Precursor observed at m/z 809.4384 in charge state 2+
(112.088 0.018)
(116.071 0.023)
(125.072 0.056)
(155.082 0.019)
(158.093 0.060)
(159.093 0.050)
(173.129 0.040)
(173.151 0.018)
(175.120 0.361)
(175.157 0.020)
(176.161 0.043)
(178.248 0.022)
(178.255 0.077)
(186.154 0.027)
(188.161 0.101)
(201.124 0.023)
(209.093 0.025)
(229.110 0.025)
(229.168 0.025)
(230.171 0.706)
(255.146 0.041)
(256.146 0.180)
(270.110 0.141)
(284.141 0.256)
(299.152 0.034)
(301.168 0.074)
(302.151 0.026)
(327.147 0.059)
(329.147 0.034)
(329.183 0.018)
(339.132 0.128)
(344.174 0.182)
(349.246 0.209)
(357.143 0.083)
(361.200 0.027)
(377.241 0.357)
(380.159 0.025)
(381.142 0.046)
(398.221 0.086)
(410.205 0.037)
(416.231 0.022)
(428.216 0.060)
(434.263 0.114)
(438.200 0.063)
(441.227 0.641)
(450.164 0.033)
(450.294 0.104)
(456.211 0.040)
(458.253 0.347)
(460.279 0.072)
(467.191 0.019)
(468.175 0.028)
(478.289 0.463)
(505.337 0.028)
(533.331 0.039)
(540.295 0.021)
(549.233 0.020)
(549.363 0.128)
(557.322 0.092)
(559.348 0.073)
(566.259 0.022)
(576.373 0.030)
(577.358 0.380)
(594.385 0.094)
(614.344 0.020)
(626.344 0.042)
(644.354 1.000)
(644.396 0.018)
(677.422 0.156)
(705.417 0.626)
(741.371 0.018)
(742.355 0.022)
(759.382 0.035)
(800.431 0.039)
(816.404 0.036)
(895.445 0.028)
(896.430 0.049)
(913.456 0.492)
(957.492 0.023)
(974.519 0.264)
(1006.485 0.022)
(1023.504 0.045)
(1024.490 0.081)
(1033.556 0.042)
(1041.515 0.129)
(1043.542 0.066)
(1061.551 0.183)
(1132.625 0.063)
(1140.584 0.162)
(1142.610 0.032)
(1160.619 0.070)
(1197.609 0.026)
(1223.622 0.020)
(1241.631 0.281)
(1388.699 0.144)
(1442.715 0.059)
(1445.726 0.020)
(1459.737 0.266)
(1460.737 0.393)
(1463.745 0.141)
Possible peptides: {"[+229.1629]-FTVQPGDSVPWR": 0.99}
Cleavages seen: 11 of 11
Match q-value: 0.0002
Protein's organism: Desulfitobacterium hafniense
Fragment ions:
mz,ion
175.120,y1
361.200,y2
458.253,y3
557.322,y4
644.354,y5
759.382,y6
816.404,y7
913.456,y8
1041.515,y9
1140.584,y10
1241.631,y11
377.241,b1
478.289,b2
577.358,b3
705.417,b4
974.519,b7
1061.551,b8
1160.619,b9
158.093,y1-NH3
344.174,y2-NH3
441.227,y3-NH3
540.295,y4-NH3
626.344,y5-H2O
741.371,y6-H2O
742.355,y6-NH3
895.445,y8-H2O
896.430,y8-NH3
1023.504,y9-H2O
1024.490,y9-NH3
1223.622,y11-H2O
460.279,b2-H2O
559.348,b3-H2O
957.492,b7-NH3
1043.542,b8-H2O
1142.610,b9-H2O
349.246,a1
450.294,a2
549.363,a3
677.422,a4
1033.556,a8
1132.625,a9
800.431,precursor-H2O 2+
155.082,int PG
173.129,int TV-CO
201.124,int TV
256.146,int PW-CO
270.110,int PGD
284.141,int PW
329.183,int TVQ
357.143,int PGDS
456.211,int PGDSV
112.088,imm R-NH3
159.093,imm W
230.171,intact tag

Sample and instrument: Species of origin: Desulfitobacterium hafniense DCB-2. Experimental condition: strain: DCB-2; material: cells; extract: OFF-Gel peptide fraction; fraction: 07. Proteins were cut into peptides with trypsin. Fragmentation: HCD; instrument: Orbitrap Fusion Lumos.